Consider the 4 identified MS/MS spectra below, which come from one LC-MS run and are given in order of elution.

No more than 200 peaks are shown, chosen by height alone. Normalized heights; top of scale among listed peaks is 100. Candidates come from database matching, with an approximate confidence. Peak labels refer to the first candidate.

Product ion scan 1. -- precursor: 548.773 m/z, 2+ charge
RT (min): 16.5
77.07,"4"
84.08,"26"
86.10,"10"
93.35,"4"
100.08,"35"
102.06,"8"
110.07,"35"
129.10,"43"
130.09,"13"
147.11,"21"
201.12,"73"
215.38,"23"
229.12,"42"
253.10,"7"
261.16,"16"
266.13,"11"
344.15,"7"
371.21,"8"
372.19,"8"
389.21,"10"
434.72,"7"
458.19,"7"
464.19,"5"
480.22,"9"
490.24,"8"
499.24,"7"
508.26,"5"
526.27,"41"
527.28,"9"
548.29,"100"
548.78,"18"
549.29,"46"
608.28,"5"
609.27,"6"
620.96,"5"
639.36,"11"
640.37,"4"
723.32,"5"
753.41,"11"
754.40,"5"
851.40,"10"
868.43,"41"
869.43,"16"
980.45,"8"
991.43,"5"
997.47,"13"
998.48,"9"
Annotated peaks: y1 +K at 147.11 | y2 +N at 261.16 | y3 +Q at 389.21 | y4 +H at 526.27 | y5 +I at 639.36 | y6 +N at 753.41 | y7 +D at 868.43 | y7^2 at 434.72 | y8 +E at 997.47 | y8^2 at 499.24 | b2 +VE at 229.12 | b3 +D at 344.15 | b4 +N at 458.19 | y1-H2O at 129.10 | y1-NH3 at 130.09 | y3-H2O at 371.21 | y3-NH3 at 372.19 | y4-H2O at 508.26 | y7-NH3 at 851.40 | y8-NH3 at 980.45 | y8-H2O^2 at 490.24 | a2 at 201.12 | precursor^2 at 548.78 | internal HQ at 266.13 | internal DNIH at 480.22 | imm. K-NH3 at 84.08 | imm. L/I at 86.10 | imm. E at 102.06 | imm. H at 110.07 | y4 M+1 at 527.28 | y7 M+1 at 869.43 | y8 M+1 at 998.48
Proposed sequence: VEDNIHQNK
Reliability: near certain
Mods: none; Matched intensity: 68%; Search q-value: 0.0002

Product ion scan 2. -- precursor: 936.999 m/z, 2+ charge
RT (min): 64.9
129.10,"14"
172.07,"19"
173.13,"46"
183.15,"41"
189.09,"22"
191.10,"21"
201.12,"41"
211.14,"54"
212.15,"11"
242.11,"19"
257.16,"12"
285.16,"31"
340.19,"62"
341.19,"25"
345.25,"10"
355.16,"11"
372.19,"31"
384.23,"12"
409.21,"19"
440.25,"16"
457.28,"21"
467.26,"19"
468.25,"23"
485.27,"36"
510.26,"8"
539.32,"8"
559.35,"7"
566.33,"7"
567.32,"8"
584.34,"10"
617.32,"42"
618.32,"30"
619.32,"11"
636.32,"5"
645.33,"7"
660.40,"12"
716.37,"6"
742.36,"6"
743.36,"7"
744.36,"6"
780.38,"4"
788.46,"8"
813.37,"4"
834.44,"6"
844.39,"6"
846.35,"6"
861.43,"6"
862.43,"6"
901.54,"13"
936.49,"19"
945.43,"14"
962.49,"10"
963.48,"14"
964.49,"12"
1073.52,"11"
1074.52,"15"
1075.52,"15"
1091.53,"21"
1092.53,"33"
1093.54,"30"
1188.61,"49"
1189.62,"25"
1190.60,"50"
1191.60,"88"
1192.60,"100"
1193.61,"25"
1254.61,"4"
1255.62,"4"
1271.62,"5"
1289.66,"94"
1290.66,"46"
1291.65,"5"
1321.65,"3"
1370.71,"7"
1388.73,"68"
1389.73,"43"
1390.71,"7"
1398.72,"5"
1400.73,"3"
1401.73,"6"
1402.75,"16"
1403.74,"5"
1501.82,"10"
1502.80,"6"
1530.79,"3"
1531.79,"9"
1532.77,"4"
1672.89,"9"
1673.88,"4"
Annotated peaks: y3 +VVK at 345.25 | y5 +DV at 559.35 | y6 +T at 660.40 | y7 +Q at 788.46 | y8 +L at 901.54 | y11 +GDD at 1188.61 | y12 +T at 1289.66 | y13 +V at 1388.73 | y14 +I at 1501.82 | y16 +GN at 1672.89 | b2 +TV at 201.12 | b4 +GN at 372.19 | b5 +I at 485.27 | b6 +V at 584.34 | y1-H2O at 129.10 | y12-H2O^2 at 636.32 | y13-H2O at 1370.71 | b4-NH3 at 355.16 | b5-H2O at 467.26 | b5-NH3 at 468.25 | b6-H2O at 566.33 | b6-NH3 at 567.32 | a2 at 173.13 | a5 at 457.28 | internal GNI at 285.16 | internal VGNI at 384.23 | y11 M+1 at 1189.62 | y12 M+1 at 1290.66 | y13 M+1 at 1389.73
Proposed sequence: TVGNIVTGDDLQTDVVVK
Reliability: near certain
Mods: none; Matched intensity: 41%; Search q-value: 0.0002

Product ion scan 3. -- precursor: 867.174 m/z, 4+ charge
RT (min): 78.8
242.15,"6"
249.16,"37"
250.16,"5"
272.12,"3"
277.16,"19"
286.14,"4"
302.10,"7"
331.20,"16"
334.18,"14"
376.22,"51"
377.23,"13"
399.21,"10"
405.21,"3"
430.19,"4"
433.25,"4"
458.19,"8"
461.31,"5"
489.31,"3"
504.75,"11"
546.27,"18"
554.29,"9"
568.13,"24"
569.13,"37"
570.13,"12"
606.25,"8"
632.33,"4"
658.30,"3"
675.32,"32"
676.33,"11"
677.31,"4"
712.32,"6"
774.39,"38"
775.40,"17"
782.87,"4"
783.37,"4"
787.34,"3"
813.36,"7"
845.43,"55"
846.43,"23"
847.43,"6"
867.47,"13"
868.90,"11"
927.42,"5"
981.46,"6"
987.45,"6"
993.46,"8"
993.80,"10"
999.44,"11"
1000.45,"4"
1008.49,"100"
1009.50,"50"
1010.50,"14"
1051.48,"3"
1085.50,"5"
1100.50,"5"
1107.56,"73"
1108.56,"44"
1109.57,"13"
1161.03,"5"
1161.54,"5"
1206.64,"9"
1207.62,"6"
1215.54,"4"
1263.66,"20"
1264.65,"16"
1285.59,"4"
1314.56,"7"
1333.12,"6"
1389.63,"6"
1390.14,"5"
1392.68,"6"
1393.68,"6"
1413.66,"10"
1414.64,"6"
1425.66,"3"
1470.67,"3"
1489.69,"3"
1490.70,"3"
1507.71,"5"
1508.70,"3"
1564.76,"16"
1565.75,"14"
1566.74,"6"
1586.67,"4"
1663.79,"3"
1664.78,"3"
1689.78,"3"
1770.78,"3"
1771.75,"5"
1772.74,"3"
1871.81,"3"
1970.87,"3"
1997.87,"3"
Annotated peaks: y3 +SHR at 399.21 | y4 +F at 546.27 | y5 +E at 675.32 | y6 +V at 774.39 | y7 +A at 845.43 | y8 +Y at 1008.49 | y8^2 at 504.75 | y9 +V at 1107.56 | y9^2 at 554.29 | y10 +V at 1206.64 | y11 +G at 1263.66 | y11^2 at 632.33 | y12 +E at 1392.68 | y13 +D at 1507.71 | y14 +G at 1564.76 | y14^2 at 782.87 | y15 +V at 1663.79 | y26^2 at 1389.63 | b3 +VLY at 376.22 | b4 +L at 489.31 | y5-NH3 at 658.30 | a4 at 461.31 | internal LGA at 242.15 | internal LY-CO at 249.16 | internal VGD at 272.12 | internal LY at 277.16 | internal EGV at 286.14 | internal GDE at 302.10 | internal YLG at 334.18 | internal YLGA at 405.21 | internal VVYA at 433.25 | internal LY-CO M+1 at 250.16 | b3 M+1 at 377.23 | y5 M+1 at 676.33 | y6 M+1 at 775.40 | y14^2 M+1 at 783.37 | y7 M+1 at 846.43 | y8 M+1 at 1009.50 | y8 M+2 at 1010.50 | y9 M+1 at 1108.56 | y9 M+2 at 1109.57 | y11 M+1 at 1264.65 | y12 M+1 at 1393.68
Proposed sequence: VLYLGAANGTSVSHVSDMVGDEGVVYAVEFSHR
Reliability: near certain
Mods: none; Matched intensity: 70%; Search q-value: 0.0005

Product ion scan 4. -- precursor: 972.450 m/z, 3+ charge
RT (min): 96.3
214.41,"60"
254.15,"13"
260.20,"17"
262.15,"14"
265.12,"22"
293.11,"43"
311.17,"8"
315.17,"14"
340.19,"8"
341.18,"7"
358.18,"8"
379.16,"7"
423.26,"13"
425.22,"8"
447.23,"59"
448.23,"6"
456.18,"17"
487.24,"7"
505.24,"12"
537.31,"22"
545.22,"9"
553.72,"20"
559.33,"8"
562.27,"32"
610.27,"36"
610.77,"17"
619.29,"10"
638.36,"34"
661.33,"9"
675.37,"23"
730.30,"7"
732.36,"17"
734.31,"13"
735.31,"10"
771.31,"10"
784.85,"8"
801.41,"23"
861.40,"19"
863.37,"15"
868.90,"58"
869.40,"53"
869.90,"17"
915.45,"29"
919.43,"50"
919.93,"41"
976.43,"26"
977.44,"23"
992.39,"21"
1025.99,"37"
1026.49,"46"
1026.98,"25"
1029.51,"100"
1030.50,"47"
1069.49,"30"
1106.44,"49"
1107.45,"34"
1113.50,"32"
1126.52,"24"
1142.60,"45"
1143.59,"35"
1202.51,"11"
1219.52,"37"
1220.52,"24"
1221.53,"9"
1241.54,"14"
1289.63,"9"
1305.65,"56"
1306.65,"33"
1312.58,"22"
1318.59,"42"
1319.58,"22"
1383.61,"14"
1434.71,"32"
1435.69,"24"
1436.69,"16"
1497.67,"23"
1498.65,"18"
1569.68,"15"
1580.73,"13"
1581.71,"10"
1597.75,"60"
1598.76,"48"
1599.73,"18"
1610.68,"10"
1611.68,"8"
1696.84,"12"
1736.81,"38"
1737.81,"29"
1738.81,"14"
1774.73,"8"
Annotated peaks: y2 +LK at 260.20 | y3 +Y at 423.26 | y4 +N at 537.31 | y5 +T at 638.36 | y6 +Y at 801.41 | y7 +N at 915.45 | y8 +N at 1029.51 | y9 +I at 1142.60 | y10 +Y at 1305.65 | y11 +E at 1434.71 | y12 +Y at 1597.75 | y13 +V at 1696.84 | b3 +NDK at 358.18 | b4 +F at 505.24 | b5 +N at 619.29 | b6 +D at 734.31 | b7 +E at 863.37 | b8 +E at 992.39 | b9 +N at 1106.44 | b9^2 at 553.72 | b10 +L at 1219.52 | b10^2 at 610.27 | b11 +V at 1318.59 | b13 +YE at 1610.68 | y5-NH3^2 at 311.17 | y12-NH3 at 1580.73 | b4-H2O at 487.24 | b9-NH3^2 at 545.22 | b10-NH3 at 1202.51 | internal YT at 265.12 | internal YE at 293.11 | internal NYT at 379.16 | internal YEY at 456.18 | b10^2 M+1 at 610.77 | y8 M+1 at 1030.50 | b9 M+1 at 1107.45 | b10 M+1 at 1220.52 | b10 M+2 at 1221.53 | y10 M+1 at 1306.65 | y12 M+1 at 1598.76 | b13 M+1 at 1611.68
Proposed sequence: NDKFNDEENLVYEYINNYTNYLK
Reliability: near certain
Mods: none; Matched intensity: 49%; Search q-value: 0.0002

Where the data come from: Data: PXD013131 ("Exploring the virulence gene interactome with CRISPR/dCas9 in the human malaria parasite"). Sample from Plasmodium falciparum 3D7. Conditions of this sample: strain: 3D7. Proteolysis: trypsin. Instrument and fragmentation method: Q Exactive HF-X, HCD.